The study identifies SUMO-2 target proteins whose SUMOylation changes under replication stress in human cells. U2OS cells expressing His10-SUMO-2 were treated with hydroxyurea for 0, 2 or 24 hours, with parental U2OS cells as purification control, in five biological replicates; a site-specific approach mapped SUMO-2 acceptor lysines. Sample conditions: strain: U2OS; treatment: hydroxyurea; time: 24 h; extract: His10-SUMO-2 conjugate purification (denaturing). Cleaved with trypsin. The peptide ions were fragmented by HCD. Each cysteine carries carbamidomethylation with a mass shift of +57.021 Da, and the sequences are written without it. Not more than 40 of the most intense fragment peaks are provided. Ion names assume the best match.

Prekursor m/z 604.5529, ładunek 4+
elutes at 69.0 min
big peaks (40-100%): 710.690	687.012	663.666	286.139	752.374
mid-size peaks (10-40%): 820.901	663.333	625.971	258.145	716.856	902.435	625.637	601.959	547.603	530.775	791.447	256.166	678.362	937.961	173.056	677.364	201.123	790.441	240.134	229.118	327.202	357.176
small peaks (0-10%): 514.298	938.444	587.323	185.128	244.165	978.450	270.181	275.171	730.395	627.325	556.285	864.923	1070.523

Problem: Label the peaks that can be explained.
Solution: 275.171: y2, 530.775: y9^2, 716.856: y13^2, 752.374: y14^2, 820.901: y15^2, 547.603: y15^3, 902.435: y16^2, 601.959: y16^3, 937.961: y17^2, 625.637: y17^3, 663.333: y18^3, 687.012: y19^3, 710.690: y20^3, 173.056: b2, 286.139: b3, 357.176: b4, 258.145: a3, 185.128: internal LA, 201.123: internal LS, 229.118: internal EV, 256.166: internal LAA, 327.202: internal AALA, 625.971: y17^3 M+1, 663.666: y18^3 M+1

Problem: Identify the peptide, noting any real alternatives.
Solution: DGLAALAYHAGLSDSARDEVQQK, 99%

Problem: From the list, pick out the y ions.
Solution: y2, y9, y13, y14, y15, y16, y17, y18, y19 and y20.

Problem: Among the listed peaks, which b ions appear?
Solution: b2, b3 and b4.